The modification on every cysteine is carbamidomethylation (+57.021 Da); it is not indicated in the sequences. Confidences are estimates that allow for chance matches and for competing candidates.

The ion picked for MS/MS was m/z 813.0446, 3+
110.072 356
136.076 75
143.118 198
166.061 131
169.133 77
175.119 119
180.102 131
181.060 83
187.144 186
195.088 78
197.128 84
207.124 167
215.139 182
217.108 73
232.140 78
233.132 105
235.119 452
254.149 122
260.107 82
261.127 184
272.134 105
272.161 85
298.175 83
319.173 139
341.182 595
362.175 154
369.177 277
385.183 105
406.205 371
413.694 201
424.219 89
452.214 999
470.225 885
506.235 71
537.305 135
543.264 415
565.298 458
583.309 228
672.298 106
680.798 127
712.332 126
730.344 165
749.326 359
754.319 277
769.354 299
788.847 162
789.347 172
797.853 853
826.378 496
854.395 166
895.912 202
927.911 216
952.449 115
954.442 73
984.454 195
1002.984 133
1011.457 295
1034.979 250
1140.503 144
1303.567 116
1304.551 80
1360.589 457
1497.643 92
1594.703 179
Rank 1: (-17.03)-QSGLTLM(+15.99)LPHGYEGQGPEHSSGR
Assignment confidence: 99%
Formula: C103H157N31O36S; Calculated mass: 2436.1128 Da; Backbone bonds with an ion: 18 of 22; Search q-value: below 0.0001; Source protein: oxoglutarate dehydrogenase (succinyl-transferring) (sucA, A0ABR4RIU2); Residues: 725-747; Taxon: Bordetella bronchiseptica; Measured neutral mass: 2436.112 Da; Residues whose order the peaks leave open: Q1-L4, P17-E18
Peak assignments: immonium H 110.07, immonium Y 136.08, y1 175.12, b2-H2O 181.06, internal LT-CO 187.14, internal HG 195.09, internal LT-H2O 197.13, internal PH-CO 207.12, internal LT 215.14, y2 232.14, internal LM(+15.99)-CO 233.13, internal PH 235.12, internal GLT-H2O 254.15, internal LM(+15.99) 261.13, y5(2+) 272.13, internal GLT 272.16, y3 319.17, a4 341.18, internal TLM(+15.99) 362.18, b4 369.18, y7(2+) 385.18, y4 406.21, y8(2+) 413.69, b5-H2O 452.21, b5 470.23, y10(2+) 506.24, y5 543.26, b6-H2O 565.30, b6 583.31, y13(2+) 680.80, b7-H2O 712.33, b7 730.34, y14(2+) 749.33, y7 769.35, y15-H2O(2+) 788.85, y15-NH3(2+) 789.35, y15(2+) 797.85, y8 826.38, y16(2+) 854.40, y17-CH4SO(2+) 895.91, y17(2+) 927.91, y9 954.44, y18(2+) 984.45, y19-CH4SO(2+) 1002.98, y10 1011.46, y19(2+) 1034.98, y11 1140.50, y12 1303.57, y13 1360.59, y14 1497.64, y15 1594.70

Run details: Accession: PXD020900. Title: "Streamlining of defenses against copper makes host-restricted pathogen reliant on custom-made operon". This sample is of Bordetella bronchiseptica origin. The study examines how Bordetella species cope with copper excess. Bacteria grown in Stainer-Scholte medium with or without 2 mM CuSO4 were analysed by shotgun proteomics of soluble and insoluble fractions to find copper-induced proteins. Recorded for this sample: material: cells; medium: Stainer-Scholte medium. The proteins were cleaved with trypsin. Instrument = Q Exactive.